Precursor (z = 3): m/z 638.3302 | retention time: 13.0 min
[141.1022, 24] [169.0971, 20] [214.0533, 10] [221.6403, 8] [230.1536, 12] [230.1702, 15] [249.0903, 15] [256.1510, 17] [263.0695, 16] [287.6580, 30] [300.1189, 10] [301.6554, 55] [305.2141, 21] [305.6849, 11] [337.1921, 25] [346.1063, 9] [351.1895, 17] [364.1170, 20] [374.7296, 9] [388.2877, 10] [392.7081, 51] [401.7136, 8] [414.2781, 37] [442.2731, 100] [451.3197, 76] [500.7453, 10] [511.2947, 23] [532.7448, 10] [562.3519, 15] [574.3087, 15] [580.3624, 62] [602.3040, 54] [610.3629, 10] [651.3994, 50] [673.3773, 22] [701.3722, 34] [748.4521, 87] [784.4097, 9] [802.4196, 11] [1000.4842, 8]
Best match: (+304.21)-HC(+57.02)VTM(+15.99)DTPAEK(+304.21) (very high)
Chemical formula: C68[13C]14H135N17[15N]4O26S2
Precursor mass error: +0.4 ppm
Share of listed intensity explained: 83%
Bonds covered: 9 of 10
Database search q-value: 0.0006
Protein match: Leucine-rich PPR motif-containing protein, mitochondrial (Lrpprc, Q5SGE0)
Protein's organism: Rattus norvegicus
Measured neutral mass: 1911.969 Da
Residues whose order the peaks leave open: M5-D6
Peak assignments:
141.10,int. PA-CO
169.10,int. PA
221.64,b1 2+
249.09,int. TM(+15.99)
263.07,int. M(+15.99)D
301.66,b2 2+
305.21,intact tag
346.11,int. TM(+15.99)D-H2O
351.19,b3 2+
364.12,int. TM(+15.99)D
374.73,y4 2+
392.71,b4-H2O 2+
401.71,b4 2+
414.28,a1
442.27,b1
451.32,y1
532.74,b6 2+
562.35,y2-H2O
574.31,a2
580.36,y2
602.30,b2
651.40,y3
673.38,a3
701.37,b3
748.45,y4
784.41,b4-H2O
802.42,b4
1000.48,b6-CH4SO

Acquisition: Sample source (organism): Rattus norvegicus. Conditions of this sample: material: whole brain. Peptides were generated by digestion with trypsin. Fragmentation: HCD; instrument: Orbitrap Fusion.